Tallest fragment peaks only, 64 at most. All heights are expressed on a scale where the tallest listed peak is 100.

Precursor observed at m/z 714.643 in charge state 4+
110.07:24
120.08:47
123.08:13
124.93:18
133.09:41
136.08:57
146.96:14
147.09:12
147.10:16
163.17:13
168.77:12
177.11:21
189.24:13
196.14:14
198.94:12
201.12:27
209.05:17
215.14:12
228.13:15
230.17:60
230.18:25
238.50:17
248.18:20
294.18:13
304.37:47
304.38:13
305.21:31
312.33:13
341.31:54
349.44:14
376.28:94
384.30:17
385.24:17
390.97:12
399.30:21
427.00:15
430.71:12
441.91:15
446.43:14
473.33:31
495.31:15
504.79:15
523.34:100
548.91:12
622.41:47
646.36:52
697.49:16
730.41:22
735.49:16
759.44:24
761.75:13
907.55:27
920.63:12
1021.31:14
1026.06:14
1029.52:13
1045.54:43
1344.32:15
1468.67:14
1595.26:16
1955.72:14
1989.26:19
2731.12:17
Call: [+229.1629]-SVTELNGDIITNTM[+15.9949]TLGDIVFK[+229.1629]
How sure: fairly high, 90%
Modified residues: a TMT 6/10/11-plex tag on the N-terminus, oxidation on M14 and a TMT 6/10/11-plex tag on K22 | Calculated monoisotopic mass: 2854.5404 Da | Explained intensity: 34% | Bonds covered: 8 of 21 | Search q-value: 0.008 | Observed mass: 2854.543 Da
Marked peaks:
* 523.34 = y2
* 376.28 = y1
* 230.17 = whole tag
* 646.36 = b4
* 120.08 = imm(F)
* 622.41 = y3
* 1045.54 = b8
* 907.55 = y6
* 759.44 = b5
* 735.49 = y4

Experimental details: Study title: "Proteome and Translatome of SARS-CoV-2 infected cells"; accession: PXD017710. The sample derives from Homo sapiens. Recorded for this sample: run type: fraction series; material: cells; fraction: 6. Proteins were digested with trypsin. Spectra from Q Exactive HF, fragmentation method HCD.